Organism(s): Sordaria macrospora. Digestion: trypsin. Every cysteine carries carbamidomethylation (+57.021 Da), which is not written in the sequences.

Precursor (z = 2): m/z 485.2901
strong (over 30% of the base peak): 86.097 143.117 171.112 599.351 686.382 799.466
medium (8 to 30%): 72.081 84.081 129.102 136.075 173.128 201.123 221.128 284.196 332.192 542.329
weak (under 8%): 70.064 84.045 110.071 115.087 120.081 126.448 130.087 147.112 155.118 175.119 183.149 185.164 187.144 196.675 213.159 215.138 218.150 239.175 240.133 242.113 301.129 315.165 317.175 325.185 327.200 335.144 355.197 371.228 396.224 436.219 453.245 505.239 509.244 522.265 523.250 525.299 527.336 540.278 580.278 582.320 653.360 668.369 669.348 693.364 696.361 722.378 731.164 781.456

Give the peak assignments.
ion	m/z
a2	143.117
y7	686.382
immonium L/I	86.097
b2	171.112
y6	599.351
y8	799.466
immonium V	72.081
y5	542.329
y3	332.192
y2-NH3	201.123
y1-H2O	129.102
immonium K-NH3	84.081
b3	284.196
y2	218.150
int. VL-CO	185.164
y1	147.112
immonium P	70.064
y3-NH3	315.165
y8-H2O	781.456
int. SGP	242.113
int. PLN	325.185
int. VL	213.159
y6-NH3	582.320
int. LSGP	355.197
b6	525.299
y7-H2O	668.369
int. PLNA	396.224
y1-NH3	130.087
b4	371.228

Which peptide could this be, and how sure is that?
AVLSGPLNAK 99%

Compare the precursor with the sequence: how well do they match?
Calculated m/z: 485.2900; error: +0.2 ppm.

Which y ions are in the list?
y1, y2, y3, y5, y6, y7 and y8.

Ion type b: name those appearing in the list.
b2, b3, b4 and b6.

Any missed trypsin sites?
Missed sites: 0.